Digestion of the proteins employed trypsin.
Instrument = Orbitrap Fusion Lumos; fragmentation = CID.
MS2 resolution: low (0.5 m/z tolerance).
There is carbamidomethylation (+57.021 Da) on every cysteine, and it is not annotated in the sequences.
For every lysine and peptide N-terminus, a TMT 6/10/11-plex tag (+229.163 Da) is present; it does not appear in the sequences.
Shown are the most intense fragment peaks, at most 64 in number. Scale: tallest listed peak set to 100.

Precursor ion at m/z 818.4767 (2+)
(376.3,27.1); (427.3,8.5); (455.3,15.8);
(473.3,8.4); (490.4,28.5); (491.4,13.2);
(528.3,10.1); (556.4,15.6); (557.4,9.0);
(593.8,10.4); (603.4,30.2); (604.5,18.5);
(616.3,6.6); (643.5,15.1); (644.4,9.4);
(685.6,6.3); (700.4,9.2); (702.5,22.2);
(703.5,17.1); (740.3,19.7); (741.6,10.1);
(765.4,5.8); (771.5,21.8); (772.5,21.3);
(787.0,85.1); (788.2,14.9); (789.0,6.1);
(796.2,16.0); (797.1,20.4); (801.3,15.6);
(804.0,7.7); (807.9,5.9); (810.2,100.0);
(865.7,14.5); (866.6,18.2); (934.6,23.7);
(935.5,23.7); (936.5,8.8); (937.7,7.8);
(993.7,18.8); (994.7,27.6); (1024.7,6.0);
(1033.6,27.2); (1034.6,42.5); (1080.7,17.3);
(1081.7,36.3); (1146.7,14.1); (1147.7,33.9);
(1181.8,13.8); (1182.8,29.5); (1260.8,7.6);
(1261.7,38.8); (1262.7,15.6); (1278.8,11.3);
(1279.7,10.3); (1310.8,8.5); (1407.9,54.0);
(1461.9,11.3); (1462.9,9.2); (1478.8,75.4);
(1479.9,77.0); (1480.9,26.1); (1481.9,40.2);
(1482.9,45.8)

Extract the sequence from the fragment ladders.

A precursor at m/z 818.4767 with charge 2+ means a neutral mass of 1634.939 Da.

In the y series, reading runs from the C-terminus and begins at water plus a proton (19.018):
y1 376.3: +357.3 = K(+229.16)
y2 490.4: +114.1 = N
y3 603.4: +113.0 = L/I
y4 702.5: +99.1 = V
y5 865.7: +163.2 = Y
y? 993.7: +128.0 = a mass that would fit Q, or A + G
y? 1080.7: +87.0 = S
y? 1181.8: +101.1 = T
Last y ion to MH+: 454.1 = a mass that would fit P + Q, after taking off the terminal +229.16

The b-ion series, read from the N-terminus, with a start of 1.007 (one proton):
b2 455.3: +454.3 = a mass that would fit P + Q, after taking off the terminal +229.16
b3 556.4: +101.1 = T
b4 643.5: +87.1 = S
b5 700.4: +56.9 = G
b6 771.5: +71.1 = A
b7 934.6: +163.1 = Y
b8 1033.6: +99.0 = V
b9 1146.7: +113.1 = L/I
b10 1260.8: +114.1 = N
Last b -> MH+ - H2O (whole peptide): 357.1 = K(+229.16)

What the steps support is [454.3 Da]TSGAYVLNK; they leave the rest open. L is written for L/I.

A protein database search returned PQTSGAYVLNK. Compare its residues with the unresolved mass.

454.3 Da is [TMT6plex]-PQ, whose residues add up to 454.274.
Peptide mass: 1634.940 Da (calculated).

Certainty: 0.99
Ion assignments:
603.4	y3
490.4	y2
1033.6	b8
376.3	y1
934.6	b7
702.5	y4
771.5	b6
993.7	y7
1080.7	y8
455.3	b2
556.4	b3
643.5	b4
865.7	y5
1146.7	b9
1181.8	y9
528.3	a3
700.4	b5
427.3	a2
473.3	y2-NH3
1260.8	b10
685.6	y4-NH3